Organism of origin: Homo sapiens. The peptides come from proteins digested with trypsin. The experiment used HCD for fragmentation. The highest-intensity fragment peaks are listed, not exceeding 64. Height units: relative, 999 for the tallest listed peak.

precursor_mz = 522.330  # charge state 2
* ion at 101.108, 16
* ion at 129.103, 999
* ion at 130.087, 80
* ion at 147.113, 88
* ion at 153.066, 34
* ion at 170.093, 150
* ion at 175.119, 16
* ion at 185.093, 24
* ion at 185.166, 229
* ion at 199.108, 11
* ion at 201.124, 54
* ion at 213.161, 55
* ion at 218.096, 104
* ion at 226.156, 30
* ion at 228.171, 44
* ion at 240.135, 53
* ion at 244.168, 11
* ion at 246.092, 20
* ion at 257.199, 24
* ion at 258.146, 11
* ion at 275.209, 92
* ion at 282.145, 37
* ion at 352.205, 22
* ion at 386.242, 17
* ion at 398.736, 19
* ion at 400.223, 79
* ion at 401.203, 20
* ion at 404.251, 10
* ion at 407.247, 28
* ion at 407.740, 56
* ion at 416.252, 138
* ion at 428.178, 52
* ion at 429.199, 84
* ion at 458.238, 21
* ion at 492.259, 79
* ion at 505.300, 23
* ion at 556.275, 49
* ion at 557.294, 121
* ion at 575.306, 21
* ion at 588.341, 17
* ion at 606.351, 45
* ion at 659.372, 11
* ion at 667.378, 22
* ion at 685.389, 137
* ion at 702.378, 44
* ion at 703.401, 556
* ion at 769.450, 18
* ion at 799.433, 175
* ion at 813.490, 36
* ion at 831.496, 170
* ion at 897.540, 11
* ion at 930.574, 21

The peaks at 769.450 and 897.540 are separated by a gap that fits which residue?
The spacing comes out at 128.090. That corresponds to lysine (K), residue mass 128.095.

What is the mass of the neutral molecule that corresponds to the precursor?
Neutral mass: 1042.645 Da; formula: (m/z − 1.00728) × 2.

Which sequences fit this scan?
1) LVKPTTEKK, 0.99

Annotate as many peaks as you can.
147.113 = y1, 275.209 = y2, 404.251 = y3, 505.300 = y4, 606.351 = y5, 703.401 = y6, 352.205 = y6^2, 831.496 = y7, 416.252 = y7^2, 930.574 = y8, 213.161 = b2, 769.450 = b7, 897.540 = b8, 129.103 = y1-H2O, 130.087 = y1-NH3, 257.199 = y2-H2O, 386.242 = y3-H2O, 588.341 = y5-H2O, 685.389 = y6-H2O, 813.490 = y7-H2O, 407.247 = y7-H2O^2, 407.740 = y7-NH3^2, 185.166 = a2, 199.108 = internal PT, 226.156 = internal KP, 228.171 = internal VK, 240.135 = internal EK-H2O, 258.146 = internal EK, 429.199 = internal PTTE, 557.294 = internal PTTEK, 101.108 = immonium K

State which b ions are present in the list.
b2, b7 and b8.